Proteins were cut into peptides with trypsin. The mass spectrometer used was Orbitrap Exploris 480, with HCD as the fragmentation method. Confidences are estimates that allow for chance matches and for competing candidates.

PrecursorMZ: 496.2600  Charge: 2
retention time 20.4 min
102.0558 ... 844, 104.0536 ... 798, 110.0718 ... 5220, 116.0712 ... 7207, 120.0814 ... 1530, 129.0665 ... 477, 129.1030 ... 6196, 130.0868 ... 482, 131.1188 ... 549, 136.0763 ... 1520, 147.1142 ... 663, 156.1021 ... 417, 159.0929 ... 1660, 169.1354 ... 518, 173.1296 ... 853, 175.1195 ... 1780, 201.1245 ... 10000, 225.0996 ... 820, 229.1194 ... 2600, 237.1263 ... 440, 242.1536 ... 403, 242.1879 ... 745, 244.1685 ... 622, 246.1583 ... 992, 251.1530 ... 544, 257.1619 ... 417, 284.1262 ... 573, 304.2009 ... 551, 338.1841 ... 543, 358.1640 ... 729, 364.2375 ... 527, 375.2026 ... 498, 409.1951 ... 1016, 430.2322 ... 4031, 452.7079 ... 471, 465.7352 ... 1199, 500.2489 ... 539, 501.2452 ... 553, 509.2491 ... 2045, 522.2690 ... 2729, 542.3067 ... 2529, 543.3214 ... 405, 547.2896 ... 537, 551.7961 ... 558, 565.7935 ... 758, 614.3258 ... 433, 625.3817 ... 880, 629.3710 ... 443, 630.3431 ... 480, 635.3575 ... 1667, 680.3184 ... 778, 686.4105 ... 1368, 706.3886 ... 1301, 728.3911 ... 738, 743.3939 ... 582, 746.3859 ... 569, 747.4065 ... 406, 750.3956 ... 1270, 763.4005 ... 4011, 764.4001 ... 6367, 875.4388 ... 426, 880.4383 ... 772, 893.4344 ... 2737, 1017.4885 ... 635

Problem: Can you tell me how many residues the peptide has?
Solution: Its length is 9 residues.

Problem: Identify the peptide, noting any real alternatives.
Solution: DIGYLPGEK
Certainty: 99%

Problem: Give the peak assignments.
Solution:
- 102.06: Imm-E
- 129.10: y1-H2O
- 130.09: y1-NH3
- 136.08: Imm-Y
- 147.11: y1
- 201.12: a2
- 229.12: b2
- 284.13: internal-PGE
- 430.23: y4
- 543.32: y5
- 706.39: y6
- 746.39: y7-NH3
- 763.40: y7

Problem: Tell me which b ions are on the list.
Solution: b2.